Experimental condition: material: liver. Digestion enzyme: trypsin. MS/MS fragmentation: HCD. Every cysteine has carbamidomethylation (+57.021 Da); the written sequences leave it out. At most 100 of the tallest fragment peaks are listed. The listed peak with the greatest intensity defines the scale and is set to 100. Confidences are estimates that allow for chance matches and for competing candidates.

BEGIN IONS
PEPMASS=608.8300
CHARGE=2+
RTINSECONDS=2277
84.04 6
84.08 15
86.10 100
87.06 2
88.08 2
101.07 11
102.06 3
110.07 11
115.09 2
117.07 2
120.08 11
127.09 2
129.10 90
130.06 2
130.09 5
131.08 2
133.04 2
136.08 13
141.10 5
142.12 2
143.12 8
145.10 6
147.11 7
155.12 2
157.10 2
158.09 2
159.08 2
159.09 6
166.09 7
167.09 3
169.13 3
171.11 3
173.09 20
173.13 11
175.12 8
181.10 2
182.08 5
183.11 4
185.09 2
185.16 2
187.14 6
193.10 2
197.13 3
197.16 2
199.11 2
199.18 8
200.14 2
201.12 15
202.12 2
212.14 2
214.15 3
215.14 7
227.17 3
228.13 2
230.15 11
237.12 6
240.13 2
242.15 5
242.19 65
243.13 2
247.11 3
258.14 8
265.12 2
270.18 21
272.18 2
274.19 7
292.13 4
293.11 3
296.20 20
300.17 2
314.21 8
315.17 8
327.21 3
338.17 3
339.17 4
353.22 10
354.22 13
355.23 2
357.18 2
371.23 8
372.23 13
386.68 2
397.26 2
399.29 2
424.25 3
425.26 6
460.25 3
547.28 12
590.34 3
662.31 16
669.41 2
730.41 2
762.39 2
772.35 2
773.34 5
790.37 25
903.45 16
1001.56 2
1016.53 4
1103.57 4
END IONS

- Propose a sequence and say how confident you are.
  LSLLQDSGEVR
Posterior probability: 99%
Could also be: none in contention

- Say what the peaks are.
  84.04 is immonium E-18, 86.10 is immonium L/I, 101.07 is immonium Q, 102.06 is immonium E, 158.09 is y_1-17, 173.13 is a_2, 175.12 is y_1, 183.11 is b_2-18, 201.12 is b_2, 274.19 is y_2, 296.20 is b_3-18, 314.21 is b_3, 355.23 is internal-LLQ, 357.18 is internal-LQD, 386.68 is y_7-18^2, 460.25 is y_4, 547.28 is y_5, 662.31 is y_6, 772.35 is y_7-18, 773.34 is y_7-17, 790.37 is y_7, 903.45 is y_8, 1016.53 is y_9, 1103.57 is y_10

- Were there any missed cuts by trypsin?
  It has none.

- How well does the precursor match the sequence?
  From the calculated m/z, 608.8302, an error of -0.4 ppm follows.

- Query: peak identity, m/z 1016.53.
  The signal at m/z 1016.53 corresponds to y_9, namely the last 9 residues (LLQDSGEVR), charge 1+.

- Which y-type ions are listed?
  y1, y2, y4, y5, y6, y7, y8, y9 and y10.